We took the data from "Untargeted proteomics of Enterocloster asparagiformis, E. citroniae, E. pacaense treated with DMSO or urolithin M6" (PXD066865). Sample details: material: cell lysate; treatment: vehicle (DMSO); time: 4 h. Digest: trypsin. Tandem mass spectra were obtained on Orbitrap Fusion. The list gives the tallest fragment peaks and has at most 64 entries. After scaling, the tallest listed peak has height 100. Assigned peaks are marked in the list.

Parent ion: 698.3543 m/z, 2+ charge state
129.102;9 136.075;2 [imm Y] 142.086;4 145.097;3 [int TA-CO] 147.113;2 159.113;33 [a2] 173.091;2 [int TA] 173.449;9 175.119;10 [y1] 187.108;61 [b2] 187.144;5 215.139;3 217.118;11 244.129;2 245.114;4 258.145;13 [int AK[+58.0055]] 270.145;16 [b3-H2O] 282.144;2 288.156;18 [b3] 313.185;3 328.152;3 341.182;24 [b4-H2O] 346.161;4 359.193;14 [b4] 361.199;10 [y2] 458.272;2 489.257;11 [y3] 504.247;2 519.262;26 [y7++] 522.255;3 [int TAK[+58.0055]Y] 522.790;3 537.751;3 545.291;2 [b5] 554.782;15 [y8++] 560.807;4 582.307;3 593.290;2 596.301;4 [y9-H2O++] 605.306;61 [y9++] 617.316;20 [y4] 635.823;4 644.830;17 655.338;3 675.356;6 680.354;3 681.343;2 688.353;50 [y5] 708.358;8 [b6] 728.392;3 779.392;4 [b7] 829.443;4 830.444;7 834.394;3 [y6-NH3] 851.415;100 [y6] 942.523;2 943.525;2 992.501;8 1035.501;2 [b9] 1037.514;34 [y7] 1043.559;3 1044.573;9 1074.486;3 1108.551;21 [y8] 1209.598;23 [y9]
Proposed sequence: SVTAK[+58.0055]YAQQWR (leaning)
Neutral mass: 1394.694 Da